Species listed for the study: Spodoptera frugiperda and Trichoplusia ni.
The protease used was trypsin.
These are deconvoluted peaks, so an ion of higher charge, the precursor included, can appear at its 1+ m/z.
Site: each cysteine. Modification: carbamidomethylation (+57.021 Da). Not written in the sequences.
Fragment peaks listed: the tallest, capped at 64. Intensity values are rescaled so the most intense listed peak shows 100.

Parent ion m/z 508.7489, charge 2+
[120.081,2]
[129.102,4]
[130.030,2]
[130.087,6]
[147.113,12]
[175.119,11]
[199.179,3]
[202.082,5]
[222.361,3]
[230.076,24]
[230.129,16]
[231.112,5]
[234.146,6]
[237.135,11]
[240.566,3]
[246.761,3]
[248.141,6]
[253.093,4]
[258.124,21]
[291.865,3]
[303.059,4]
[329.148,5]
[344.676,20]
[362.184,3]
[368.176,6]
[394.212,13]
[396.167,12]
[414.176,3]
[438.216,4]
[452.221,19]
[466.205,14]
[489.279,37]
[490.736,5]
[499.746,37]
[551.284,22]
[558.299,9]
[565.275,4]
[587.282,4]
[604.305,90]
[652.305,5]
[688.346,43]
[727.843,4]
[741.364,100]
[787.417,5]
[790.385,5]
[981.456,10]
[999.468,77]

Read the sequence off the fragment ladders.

The 2+ precursor at m/z 508.7489 corresponds to a neutral mass of 1015.483 Da.

y ions in order from the C-terminus, measured from water plus a proton (19.018):
y1 147.113: +128.095 = K
y2 234.146: +87.033 = S
y4 452.221: +218.075 = a mass that would fit A + M(+15.99), or M + S
y5 551.284: +99.063 = V
y6 688.346: +137.062 = H
y7 787.417: +99.071 = V
Last y -> MH+ (whole peptide): 229.07 = a mass that would fit D + N

From the N-terminus, the b series, with one proton (1.007) as its origin:
b2 230.076: +229.069 = a mass that would fit D + N
b3 329.148: +99.072 = V
b4 466.205: +137.057 = H
b5 565.275: +99.070 = V
b6 652.305: +87.030 = S
Subtract the last b ion from the whole peptide (MH+, less water): 346.17 = an unassigned stretch

Across the two ladders, b 652.305 to the complement of y 234.146: 131.05 = M

These singly charged ions give only part of the sequence: <gap 229.069>VHVSMSK.

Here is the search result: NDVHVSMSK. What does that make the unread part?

- ND: calculated 229.070, observed 229.069
Its calculated mass is 1015.476 Da, and the precursor gives 1015.483.

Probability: 0.90
Assigned peaks: 147.113 (y1), 234.146 (y2), 452.221 (y4), 551.284 (y5), 688.346 (y6), 344.676 (y6++), 787.417 (y7), 394.212 (y7++), 230.076 (b2), 329.148 (b3), 466.205 (b4), 565.275 (b5), 652.305 (b6), 129.102 (y1-H2O), 130.087 (y1-NH3), 202.082 (a2), 499.746 (p-H2O++)